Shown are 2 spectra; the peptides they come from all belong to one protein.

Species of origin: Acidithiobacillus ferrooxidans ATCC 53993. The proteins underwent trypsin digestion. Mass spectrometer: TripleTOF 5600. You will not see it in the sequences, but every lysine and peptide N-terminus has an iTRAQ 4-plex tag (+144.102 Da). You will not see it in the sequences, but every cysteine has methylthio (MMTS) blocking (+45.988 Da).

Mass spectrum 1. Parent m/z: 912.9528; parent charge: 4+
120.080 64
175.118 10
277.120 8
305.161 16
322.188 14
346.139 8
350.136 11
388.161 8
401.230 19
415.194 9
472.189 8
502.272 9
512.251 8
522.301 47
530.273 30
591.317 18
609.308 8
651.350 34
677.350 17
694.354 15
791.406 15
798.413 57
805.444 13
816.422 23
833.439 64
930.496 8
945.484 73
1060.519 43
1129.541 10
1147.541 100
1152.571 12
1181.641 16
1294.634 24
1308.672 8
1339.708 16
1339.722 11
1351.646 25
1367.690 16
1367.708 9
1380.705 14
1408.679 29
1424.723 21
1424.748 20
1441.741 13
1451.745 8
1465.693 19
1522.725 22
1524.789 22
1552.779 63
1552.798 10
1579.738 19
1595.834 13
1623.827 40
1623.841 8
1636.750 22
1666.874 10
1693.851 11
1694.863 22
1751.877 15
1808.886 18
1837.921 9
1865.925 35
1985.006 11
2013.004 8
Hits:
- AGQEFRPPPGWGQAAGGGFGGGGGGFSDFFESIFR, 90%
Identified fragments:
120.080 64 immonium F
175.118 10 y1
277.120 8 int(EF)
305.161 16 y2-NH3
322.188 14 y2
346.139 8 none
350.136 11 int(FSD)
388.161 8 none
401.230 19 b3
415.194 9 none
472.189 8 none
502.272 9 none
512.251 8 b4-H2O
522.301 47 y4
530.273 30 b4
591.317 18 b10++
609.308 8 none
651.350 34 y5
677.350 17 b5
694.354 15 none
791.406 15 none
798.413 57 y6
805.444 13 a6
816.422 23 b6-NH3
833.439 64 b6
930.496 8 b7
945.484 73 y7
1060.519 43 y8
1129.541 10 y9-H2O
1147.541 100 y9
1152.571 12 none
1181.641 16 b10
1294.634 24 y10
1308.672 8 none
1339.708 16 a11
1339.722 11 none
1351.646 25 y11
1367.690 16 b11
1367.708 9 none
1380.705 14 none
1408.679 29 y12
1424.723 21 b12
1424.748 20 none
1441.741 13 none
1451.745 8 none
1465.693 19 y13
1522.725 22 y14
1524.789 22 a13
1552.779 63 b13
1552.798 10 none
1579.738 19 y15
1595.834 13 a14
1623.827 40 b14
1623.841 8 none
1636.750 22 y16
1666.874 10 a15
1693.851 11 none
1694.863 22 b15
1751.877 15 b16
1808.886 18 b17
1837.921 9 none
1865.925 35 b18
1985.006 11 a19
2013.004 8 b19

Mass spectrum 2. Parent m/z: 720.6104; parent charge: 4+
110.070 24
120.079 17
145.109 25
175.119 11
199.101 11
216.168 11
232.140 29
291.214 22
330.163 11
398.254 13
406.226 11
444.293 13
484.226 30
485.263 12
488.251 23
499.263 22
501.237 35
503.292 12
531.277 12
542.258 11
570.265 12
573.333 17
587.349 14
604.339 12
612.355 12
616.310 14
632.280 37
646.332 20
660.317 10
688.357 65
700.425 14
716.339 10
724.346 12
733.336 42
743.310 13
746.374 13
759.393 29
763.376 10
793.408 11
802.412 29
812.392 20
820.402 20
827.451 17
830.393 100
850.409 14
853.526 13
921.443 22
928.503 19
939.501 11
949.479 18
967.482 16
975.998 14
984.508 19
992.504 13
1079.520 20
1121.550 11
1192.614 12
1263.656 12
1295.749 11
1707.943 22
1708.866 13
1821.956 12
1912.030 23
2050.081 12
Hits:
- VSLEDAAHGAQREISLEVPTMGPDGR, 99%
Identified fragments:
110.070 24 immonium H
120.079 17 none
145.109 25 whole tag
175.119 11 y1
199.101 11 none
216.168 11 none
232.140 29 y2
291.214 22 none
330.163 11 int(SLE)
398.254 13 none
406.226 11 none
444.293 13 b3
484.226 30 none
485.263 12 none
488.251 23 none
499.263 22 none
501.237 35 y5
503.292 12 none
531.277 12 none
542.258 11 none
570.265 12 none
573.333 17 b4
587.349 14 none
604.339 12 none
612.355 12 none
616.310 14 none
632.280 37 y6
646.332 20 none
660.317 10 none
688.357 65 b5
700.425 14 none
716.339 10 none
724.346 12 none
733.336 42 y7
743.310 13 none
746.374 13 b13-NH3++
759.393 29 b6
763.376 10 none
793.408 11 none
802.412 29 b14-H2O++
812.392 20 none
820.402 20 y15-NH3++
827.451 17 none
830.393 100 y8
850.409 14 y24+++
853.526 13 none
921.443 22 none
928.503 19 none
939.501 11 a8
949.479 18 b8-H2O
967.482 16 b8
975.998 14 b17++
984.508 19 none
992.504 13 none
1079.520 20 none
1121.550 11 none
1192.614 12 none
1263.656 12 none
1295.749 11 none
1707.943 22 none
1708.866 13 b15
1821.956 12 b16
1912.030 23 none
2050.081 12 b18

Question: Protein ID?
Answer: J domain-containing protein (DN052_11735, A0A2W1KFB7).

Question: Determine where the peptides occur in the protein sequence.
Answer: AGQEFRPPPGWGQAAGGGFGGGGGGFSDFFESIFR (74-108), VSLEDAAHGAQREISLEVPTMGPDGR (135-160).

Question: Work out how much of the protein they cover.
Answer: 61 of its 310 residues (20%).